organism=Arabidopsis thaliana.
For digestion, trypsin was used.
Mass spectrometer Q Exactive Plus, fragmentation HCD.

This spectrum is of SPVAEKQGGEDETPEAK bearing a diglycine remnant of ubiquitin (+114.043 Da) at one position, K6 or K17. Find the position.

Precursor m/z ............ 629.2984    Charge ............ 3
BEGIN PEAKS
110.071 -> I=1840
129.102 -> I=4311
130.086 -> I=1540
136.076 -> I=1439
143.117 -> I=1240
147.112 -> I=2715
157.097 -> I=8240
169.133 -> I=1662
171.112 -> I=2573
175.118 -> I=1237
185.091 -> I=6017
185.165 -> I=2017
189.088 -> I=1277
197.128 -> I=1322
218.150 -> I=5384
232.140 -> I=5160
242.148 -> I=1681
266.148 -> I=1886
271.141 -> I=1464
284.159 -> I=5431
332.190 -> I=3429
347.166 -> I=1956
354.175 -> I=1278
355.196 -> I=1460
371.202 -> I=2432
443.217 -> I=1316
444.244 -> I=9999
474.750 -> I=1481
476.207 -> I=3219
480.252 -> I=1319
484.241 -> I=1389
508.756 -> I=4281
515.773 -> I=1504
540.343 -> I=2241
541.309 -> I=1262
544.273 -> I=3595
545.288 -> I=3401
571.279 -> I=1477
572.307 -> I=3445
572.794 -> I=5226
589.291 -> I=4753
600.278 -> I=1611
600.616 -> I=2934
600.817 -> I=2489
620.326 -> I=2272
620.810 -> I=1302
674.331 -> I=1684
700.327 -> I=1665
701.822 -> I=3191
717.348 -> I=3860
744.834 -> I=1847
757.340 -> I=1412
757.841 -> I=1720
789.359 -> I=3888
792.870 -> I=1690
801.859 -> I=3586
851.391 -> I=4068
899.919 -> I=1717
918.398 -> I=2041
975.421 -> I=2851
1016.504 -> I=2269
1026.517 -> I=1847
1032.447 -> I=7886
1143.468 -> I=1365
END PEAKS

The modification must be on K6, not on K17, to fit y2 at 218.150, y4 at 444.244 and y7 at 789.359. Assigned site K6: SPVAEK(+114.04)QGGEDETPEAK.

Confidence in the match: 0.99
Annotation: 444.244 [y4] | 157.097 [a2] | 1032.447 [y10] | 185.091 [b2] | 284.159 [b3] | 218.150 [y2] | 129.102 [y1-H2O] | 851.391 [y15++] | 789.359 [y7] | 801.859 [y14++] | 545.288 [y5] | 701.822 [y12++] | 975.421 [y9] | 147.112 [y1] | 171.112 [internal VA] | 371.202 [internal K(+114.04)Q] | 918.398 [y8] | 266.148 [b3-H2O] | 757.841 [y13-NH3++] | 899.919 [y16++] | 792.870 [y14-H2O++] | 674.331 [y6] | 169.133 [internal PV-CO] | 130.086 [y1-NH3] | 571.279 [internal AEK(+114.04)Q] | 355.196 [b4] | 757.340 [y13-H2O++] | 484.241 [b5] | 1143.468 [y11-NH3] | 197.128 [internal PV] | 143.117 [internal VA-CO]